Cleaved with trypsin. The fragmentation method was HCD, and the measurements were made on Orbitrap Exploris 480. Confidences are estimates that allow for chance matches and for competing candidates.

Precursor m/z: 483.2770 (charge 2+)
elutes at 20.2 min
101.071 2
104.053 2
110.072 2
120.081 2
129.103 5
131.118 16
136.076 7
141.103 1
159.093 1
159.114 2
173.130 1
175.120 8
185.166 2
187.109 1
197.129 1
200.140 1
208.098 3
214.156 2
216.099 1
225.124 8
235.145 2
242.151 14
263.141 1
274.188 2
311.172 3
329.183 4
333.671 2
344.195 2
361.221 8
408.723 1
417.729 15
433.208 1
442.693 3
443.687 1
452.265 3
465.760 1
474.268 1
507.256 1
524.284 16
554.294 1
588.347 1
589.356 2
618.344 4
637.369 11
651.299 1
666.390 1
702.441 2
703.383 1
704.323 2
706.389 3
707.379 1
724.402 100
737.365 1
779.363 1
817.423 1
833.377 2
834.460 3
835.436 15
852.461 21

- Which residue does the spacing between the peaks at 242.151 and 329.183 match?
  The gap comes to 87.032. The residue that fits is serine (S), residue mass 87.032.

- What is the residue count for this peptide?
  The peptide has 8 residues.

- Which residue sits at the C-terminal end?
  That is arginine (R).

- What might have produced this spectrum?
  IQSLYSVR (0.99)

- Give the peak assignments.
  y6 = 724.402 | y7 = 852.461 | y4 = 524.284 | y7-NH3 = 835.436 | y7-H2O^2 = 417.729 | b2 = 242.151 | y5 = 637.369 | b2-NH3 = 225.124 | y3 = 361.221 | y1 = 175.120 | immonium Y = 136.076 | b3 = 329.183 | y6-H2O = 706.389 | b3-H2O = 311.172 | immonium Q = 101.071 | y3-NH3 = 344.195 | a2 = 214.156 | y2 = 274.188 | int. SV-CO = 159.114 | y6-NH3 = 707.379 | y4-NH3 = 507.256 | int. SV = 187.109 | int. QS = 216.099 | precursor-H2O^2 = 474.268

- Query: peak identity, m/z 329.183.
  For m/z 329.183, the assignment is b3: the first 3 residues (IQS), charge 1+.

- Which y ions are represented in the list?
  y1, y2, y3, y4, y5, y6 and y7.

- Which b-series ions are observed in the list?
  b2 and b3.